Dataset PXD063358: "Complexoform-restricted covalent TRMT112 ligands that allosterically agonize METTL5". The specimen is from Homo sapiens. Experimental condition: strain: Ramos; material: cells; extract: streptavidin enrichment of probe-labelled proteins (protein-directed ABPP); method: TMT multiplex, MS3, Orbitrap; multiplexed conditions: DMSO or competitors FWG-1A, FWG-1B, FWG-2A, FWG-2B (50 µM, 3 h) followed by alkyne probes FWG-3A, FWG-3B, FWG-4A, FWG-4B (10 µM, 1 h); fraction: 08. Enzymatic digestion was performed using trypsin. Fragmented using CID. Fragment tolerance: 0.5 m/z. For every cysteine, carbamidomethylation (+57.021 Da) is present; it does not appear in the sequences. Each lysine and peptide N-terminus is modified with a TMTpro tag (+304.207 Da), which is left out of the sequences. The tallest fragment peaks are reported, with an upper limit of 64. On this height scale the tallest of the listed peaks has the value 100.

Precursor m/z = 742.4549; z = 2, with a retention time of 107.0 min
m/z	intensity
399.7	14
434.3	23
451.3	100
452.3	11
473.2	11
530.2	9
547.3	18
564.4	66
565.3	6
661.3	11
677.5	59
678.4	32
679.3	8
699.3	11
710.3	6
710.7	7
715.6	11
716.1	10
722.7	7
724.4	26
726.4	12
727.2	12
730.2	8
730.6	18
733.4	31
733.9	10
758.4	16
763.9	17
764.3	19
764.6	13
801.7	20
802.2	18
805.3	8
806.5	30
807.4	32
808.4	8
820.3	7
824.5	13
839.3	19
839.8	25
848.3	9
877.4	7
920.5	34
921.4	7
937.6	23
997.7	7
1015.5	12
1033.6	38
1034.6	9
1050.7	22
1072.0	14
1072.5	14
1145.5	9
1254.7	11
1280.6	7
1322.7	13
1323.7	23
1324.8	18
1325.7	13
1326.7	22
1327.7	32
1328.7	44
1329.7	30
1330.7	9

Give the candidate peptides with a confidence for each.
ELMELLK (almost certain)

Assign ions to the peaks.
451.3: y1 | 564.4: y2 | 677.5: y3 | 806.5: y4 | 937.6: y5 | 1050.7: y6 | 434.3: b1 | 547.3: b2 | 807.4: b4 | 920.5: b5 | 1033.6: b6 | 1015.5: b6-H2O | 733.4: precursor-H2O^2+ | 452.3: y1 isotope | 565.3: y2 isotope | 808.4: b4 isotope | 921.4: b5 isotope | 1034.6: b6 isotope

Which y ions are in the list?
y1, y2, y3, y4, y5 and y6.

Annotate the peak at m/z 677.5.
m/z 677.5: y3, the last 3 residues (LLK), charge 1+.

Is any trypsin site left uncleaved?
No.